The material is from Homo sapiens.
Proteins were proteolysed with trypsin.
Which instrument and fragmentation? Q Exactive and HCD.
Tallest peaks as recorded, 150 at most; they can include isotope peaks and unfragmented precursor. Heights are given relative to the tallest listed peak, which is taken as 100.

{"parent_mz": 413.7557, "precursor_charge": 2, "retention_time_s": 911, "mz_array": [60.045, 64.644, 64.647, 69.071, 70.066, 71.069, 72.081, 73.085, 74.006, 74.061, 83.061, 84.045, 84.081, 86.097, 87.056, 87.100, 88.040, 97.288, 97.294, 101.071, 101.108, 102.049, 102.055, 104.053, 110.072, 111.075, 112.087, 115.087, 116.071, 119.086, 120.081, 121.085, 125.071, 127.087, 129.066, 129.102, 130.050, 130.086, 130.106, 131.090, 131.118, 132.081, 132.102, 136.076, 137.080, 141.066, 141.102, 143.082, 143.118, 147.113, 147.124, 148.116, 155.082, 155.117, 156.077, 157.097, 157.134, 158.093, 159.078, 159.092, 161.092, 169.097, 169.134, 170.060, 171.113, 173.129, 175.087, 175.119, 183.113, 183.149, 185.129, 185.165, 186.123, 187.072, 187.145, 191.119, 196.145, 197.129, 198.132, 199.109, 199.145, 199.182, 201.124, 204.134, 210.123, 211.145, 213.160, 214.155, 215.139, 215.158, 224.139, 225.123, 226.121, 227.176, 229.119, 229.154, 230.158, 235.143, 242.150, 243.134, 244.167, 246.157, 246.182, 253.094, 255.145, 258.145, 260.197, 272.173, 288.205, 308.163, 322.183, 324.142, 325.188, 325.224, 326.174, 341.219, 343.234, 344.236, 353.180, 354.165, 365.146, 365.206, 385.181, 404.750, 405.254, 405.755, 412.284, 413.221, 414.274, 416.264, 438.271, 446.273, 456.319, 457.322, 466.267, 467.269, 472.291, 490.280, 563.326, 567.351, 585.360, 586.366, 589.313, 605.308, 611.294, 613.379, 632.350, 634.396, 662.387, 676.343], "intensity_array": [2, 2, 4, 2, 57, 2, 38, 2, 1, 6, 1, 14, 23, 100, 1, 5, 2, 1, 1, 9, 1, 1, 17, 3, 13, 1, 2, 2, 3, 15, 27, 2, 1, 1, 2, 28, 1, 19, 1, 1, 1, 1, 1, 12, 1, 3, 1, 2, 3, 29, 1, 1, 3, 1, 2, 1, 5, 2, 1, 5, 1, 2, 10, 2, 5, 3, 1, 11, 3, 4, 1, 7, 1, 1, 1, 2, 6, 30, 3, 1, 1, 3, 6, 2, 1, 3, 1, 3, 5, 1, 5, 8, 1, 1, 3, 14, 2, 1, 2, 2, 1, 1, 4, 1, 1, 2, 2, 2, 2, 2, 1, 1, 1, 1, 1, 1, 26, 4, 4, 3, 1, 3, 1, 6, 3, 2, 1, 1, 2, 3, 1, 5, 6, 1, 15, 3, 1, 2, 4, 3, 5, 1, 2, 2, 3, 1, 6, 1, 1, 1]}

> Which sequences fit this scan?
- QLELPVK: 0.99

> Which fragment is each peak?
ion	m/z
Imm-P	70.066
Imm-P 13C	71.069
Imm-V	72.081
Imm-V 13C	73.085
Imm-E-H2O	84.045
Imm-K-NH3	84.081
Imm-L/I	86.097
Imm-L/I 13C	87.100
a1	101.071
Imm-K	101.108
Imm-E	102.055
y1-H2O	129.102
y1-NH3	130.086
y1-H2O 13C	130.106
y1-NH3 13C	131.090
y1	147.113
y1 13C	148.116
internal PV-CO	169.134
internal LP-CO	183.149
internal PV	197.129
internal PV 13C	198.132
internal LP	211.145
a2	214.155
internal LE-CO	215.139
a2 13C	215.158
b2-H2O	224.139
b2-NH3	225.123
y2-NH3	229.154
y2-NH3 13C	230.158
b2	242.150
internal LE	243.134
y2	246.182
y3-H2O	325.224
y3	343.234
y3 13C	344.236
b3-H2O	353.180
b3-NH3	354.165
p-H2O++	404.750
p-H2O++ 13C	405.254
p-H2O++ 13C2	405.755
y4	456.319
y4 13C	457.322
b4-H2O	466.267
b4-H2O 13C	467.269
y5-H2O	567.351
y5	585.360
y5 13C	586.366
b6-H2O	662.387

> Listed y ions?
y1, y2, y3, y4 and y5.